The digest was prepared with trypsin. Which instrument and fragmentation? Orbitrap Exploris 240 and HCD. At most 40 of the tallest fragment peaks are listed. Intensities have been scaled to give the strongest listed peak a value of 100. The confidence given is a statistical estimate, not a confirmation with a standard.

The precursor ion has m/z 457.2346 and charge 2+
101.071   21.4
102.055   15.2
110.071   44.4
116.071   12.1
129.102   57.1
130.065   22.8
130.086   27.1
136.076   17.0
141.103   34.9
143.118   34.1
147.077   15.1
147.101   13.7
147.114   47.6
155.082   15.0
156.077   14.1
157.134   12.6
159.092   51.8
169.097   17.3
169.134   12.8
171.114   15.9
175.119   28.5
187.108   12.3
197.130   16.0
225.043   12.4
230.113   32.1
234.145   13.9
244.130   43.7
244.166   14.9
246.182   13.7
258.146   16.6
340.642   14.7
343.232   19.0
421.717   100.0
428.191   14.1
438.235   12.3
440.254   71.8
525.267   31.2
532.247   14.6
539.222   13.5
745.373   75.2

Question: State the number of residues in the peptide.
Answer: It contains 9 residues.

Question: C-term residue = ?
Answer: Lysine, i.e. K.

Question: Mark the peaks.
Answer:
m/z 147.114: y1 +K
m/z 246.182: y2 +V
m/z 343.232: y3 +P
m/z 745.373: y7
m/z 421.717: y8^2 +P
m/z 169.097: b2 +AP
m/z 129.102: y1-H2O
m/z 130.086: y1-NH3
m/z 141.103: a2
m/z 102.055: Imm-E

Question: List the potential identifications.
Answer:
#1 APGDETPVK 0.99